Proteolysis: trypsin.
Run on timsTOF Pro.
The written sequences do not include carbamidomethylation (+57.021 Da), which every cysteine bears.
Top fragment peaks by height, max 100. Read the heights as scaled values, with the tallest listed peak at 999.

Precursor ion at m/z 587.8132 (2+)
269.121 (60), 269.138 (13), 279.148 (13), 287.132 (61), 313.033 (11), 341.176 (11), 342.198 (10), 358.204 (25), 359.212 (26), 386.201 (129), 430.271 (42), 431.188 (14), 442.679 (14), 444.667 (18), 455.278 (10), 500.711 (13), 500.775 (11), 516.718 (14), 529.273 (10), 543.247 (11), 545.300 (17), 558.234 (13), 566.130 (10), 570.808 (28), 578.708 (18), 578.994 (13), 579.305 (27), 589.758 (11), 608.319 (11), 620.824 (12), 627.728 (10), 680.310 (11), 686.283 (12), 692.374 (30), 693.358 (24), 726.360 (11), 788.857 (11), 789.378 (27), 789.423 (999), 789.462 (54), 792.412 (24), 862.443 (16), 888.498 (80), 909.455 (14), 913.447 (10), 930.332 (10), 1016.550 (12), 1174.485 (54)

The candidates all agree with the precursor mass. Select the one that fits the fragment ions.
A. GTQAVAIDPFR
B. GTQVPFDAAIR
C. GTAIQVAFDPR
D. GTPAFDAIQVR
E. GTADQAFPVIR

Best fit: B

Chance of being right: 99%
Identified fragments:
269.121: b3-H2O
287.132: b3
386.201: b4
430.271: y4
431.188: internal PFDA
545.300: y5
579.305: precursor-NH3 2+
692.374: y6
789.423: y7
888.498: y8
1016.550: y9